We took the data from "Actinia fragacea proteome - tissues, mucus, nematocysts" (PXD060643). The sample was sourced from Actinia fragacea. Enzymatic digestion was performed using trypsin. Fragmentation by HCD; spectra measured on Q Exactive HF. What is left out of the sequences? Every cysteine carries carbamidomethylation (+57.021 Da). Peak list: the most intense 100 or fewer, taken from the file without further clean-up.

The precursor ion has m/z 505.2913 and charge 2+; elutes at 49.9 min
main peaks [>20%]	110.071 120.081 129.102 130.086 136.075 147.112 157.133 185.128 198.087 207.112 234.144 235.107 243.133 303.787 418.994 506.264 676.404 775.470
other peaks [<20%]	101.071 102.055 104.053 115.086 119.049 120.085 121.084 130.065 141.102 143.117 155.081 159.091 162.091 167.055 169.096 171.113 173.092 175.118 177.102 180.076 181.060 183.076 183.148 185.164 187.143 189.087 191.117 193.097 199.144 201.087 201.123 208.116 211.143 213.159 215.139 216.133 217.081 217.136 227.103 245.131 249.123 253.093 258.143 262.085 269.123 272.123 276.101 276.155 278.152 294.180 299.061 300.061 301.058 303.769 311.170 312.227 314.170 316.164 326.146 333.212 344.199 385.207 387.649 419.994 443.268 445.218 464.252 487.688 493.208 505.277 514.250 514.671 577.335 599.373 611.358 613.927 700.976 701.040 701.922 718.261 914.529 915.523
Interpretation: SFVVIMVSK [99%]
Modified residues: none
Formula: C47H80N10O12S
Backbone bonds with an ion: 7 of 8
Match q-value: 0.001
Protein match: UV excision repair protein RAD23 (LOC116298505, A0A6P8I2V1)
Position in protein: 68-76
Measured neutral mass: 1008.568 Da
Residues the ladder does not order: S1-F2
Peak identities:
mz,ion
120.08,immonium F
207.11,a2
129.10,y1-H2O
235.11,b2
147.11,y1
130.09,y1-NH3
676.40,y6
775.47,y7
234.14,y2
333.21,y3
577.34,y5
344.20,int VIM
443.27,int VVIM
464.25,y4
104.05,immonium M
216.13,y2-H2O
121.08,immonium F+i
312.23,int VVI
208.12,a2+i
316.16,b3-H2O